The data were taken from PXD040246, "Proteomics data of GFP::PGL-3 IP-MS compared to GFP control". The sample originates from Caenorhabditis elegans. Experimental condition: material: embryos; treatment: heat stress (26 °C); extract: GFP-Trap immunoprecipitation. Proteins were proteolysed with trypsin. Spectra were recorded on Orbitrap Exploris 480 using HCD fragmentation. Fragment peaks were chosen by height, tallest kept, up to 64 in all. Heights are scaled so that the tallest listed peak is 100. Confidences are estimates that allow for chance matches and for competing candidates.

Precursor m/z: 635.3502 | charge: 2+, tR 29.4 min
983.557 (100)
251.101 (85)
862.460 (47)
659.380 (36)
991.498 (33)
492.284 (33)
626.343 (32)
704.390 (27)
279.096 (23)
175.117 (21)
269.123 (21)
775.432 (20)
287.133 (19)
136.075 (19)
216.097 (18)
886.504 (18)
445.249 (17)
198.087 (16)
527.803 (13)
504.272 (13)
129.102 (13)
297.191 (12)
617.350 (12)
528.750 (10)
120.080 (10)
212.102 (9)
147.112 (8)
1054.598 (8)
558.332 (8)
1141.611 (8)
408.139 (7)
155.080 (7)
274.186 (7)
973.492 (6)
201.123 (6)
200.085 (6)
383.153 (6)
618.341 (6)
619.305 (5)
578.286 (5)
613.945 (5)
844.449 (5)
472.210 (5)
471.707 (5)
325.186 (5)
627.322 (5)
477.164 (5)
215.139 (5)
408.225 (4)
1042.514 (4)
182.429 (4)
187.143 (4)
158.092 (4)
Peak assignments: 175.12 [y1 +R], 445.25 [y5], 558.33 [y6 +I], 659.38 [y7 +T], 886.50 [y10 +GGI], 983.56 [y11 +P], 492.28 [y11^2], 1054.60 [y12 +A], 527.80 [y12^2], 216.10 [b2 +QS], 287.13 [b3 +A], 158.09 [y1-NH3], 198.09 [b2-H2O], 269.12 [b3-H2O], 626.34 [p-H2O^2], 155.08 [internal-PG], 187.14 [internal-IT-CO], 212.10 [internal-PGG], 215.14 [internal-IT], 325.19 [internal-PGGI]
Sequences that fit:
- QSAPGGITIGAAAR (almost certain)
Modified residues: none; Chemical formula: C53H92N18O18; Theoretical neutral mass: 1268.6837 Da; Intensity explained: 47%; Backbone bonds with an ion: 7 of 13; Source protein: Kinesin like protein-15 (klp-15, Q9NL41); Position in protein: 42-55; Organism: Caenorhabditis elegans; Stretches of unproven order: Q1-S2, G5-I7, G10-A13